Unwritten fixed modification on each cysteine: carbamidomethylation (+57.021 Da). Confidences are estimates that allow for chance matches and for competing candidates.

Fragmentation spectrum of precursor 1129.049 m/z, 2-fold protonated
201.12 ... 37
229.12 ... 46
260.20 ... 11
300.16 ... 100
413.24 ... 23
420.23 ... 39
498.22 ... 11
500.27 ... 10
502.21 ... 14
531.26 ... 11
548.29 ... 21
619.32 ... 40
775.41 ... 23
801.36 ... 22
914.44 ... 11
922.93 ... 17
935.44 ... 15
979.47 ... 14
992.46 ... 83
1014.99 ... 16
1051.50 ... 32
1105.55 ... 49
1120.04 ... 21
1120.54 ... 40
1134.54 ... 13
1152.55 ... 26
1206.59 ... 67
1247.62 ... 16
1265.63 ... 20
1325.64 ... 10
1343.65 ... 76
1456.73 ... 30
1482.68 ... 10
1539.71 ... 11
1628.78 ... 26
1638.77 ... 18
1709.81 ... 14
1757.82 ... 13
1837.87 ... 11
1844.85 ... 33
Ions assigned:
y2 +LK: 260.20
y3 +C: 420.23
y4 +Q: 548.29
y5 +A: 619.32
y7 +GV: 775.41
y8 +C: 935.44
y9 +G: 992.46
y10 +L: 1105.55
y11 +T: 1206.59
y12 +H: 1343.65
y13 +I: 1456.73
y15 +GD: 1628.78
y16 +E: 1757.82
y17 +S: 1844.85
y17++: 922.93
y18++ +L: 979.47
y19++ +A: 1014.99
b2 +DL: 229.12
b3 +A: 300.16
b4 +L: 413.24
b5 +S: 500.27
b8 +EGD: 801.36
b9 +I: 914.44
b10 +H: 1051.50
b11 +T: 1152.55
b12 +L: 1265.63
b14 +GC: 1482.68
b15 +G: 1539.71
b16 +V: 1638.77
b17 +A: 1709.81
b18 +Q: 1837.87
y4-NH3: 531.26
y12-H2O: 1325.64
b11-H2O: 1134.54
b12-H2O: 1247.62
a2: 201.12
prec-H2O++: 1120.04
prec-NH3++: 1120.54
Best candidate: DLALSEGDIHTLGCGVAQCLK
Est. probability: 99%
Modifications: only the fixed ones
Theoretical neutral mass: 2256.0879 Da
Bond coverage: 17 of 20
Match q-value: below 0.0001
Protein match: Integrin alpha-V (ITGAV, P06756)
Protein positions: 891-911
Species: Homo sapiens
Order taken from the database: D1-L2, G7-D8, L20-K21

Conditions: The specimen is from Homo sapiens. Sample conditions: material: retinal pigment epithelium, organelle-enriched fraction; clinical group: no AMD (Minnesota Grading System stage 1). The digest was prepared with trypsin. Source instrument: Orbitrap Fusion Lumos.